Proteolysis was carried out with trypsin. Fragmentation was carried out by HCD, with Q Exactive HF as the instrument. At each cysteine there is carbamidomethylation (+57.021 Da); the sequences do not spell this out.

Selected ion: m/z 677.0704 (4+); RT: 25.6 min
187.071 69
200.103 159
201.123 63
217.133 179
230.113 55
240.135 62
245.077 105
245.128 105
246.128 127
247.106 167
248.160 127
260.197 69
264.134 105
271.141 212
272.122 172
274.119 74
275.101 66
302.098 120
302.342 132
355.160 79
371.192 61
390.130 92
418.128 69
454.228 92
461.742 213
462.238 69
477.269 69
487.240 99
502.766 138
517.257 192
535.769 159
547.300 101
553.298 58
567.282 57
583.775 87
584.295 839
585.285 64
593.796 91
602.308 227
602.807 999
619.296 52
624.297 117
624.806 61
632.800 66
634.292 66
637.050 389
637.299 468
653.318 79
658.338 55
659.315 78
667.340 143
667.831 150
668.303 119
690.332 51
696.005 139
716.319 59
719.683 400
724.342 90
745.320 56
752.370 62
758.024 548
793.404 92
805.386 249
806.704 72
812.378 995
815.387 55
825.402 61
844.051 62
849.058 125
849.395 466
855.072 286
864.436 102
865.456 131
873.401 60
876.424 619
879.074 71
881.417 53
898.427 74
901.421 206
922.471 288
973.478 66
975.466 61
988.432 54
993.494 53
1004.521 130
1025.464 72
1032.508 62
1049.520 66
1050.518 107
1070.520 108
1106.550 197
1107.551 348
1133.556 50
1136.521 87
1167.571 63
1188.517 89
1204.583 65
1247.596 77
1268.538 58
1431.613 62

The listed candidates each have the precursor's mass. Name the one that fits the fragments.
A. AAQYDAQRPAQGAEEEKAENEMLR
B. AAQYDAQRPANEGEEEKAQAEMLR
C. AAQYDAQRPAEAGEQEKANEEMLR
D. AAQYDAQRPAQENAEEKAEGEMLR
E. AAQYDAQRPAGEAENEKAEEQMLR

E, namely AAQYDAQRPAGEAENEKAEEQMLR. b and y ion matches: 11 for A, 12 for B, 12 for C, 12 for D and 21 for E.

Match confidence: secure
Assigned peaks: 271.141 b3; 355.160 int. PAGE; 502.766 y8++; 547.300 y4; 567.282 y9++; 624.297 y10++; 634.292 b18+++; 653.318 y17+++; 658.338 y5-H2O; 659.315 y5-NH3; 696.005 y18+++; 719.683 y19+++; 724.342 y12++; 758.024 y20+++; 805.386 y6; 806.704 b22+++; 812.378 y21+++; 855.072 y22+++; 876.424 y7; 901.421 y16++; 1004.521 y8; 1070.520 y19-NH3++; 1133.556 y9; 1136.521 y20++; 1247.596 y10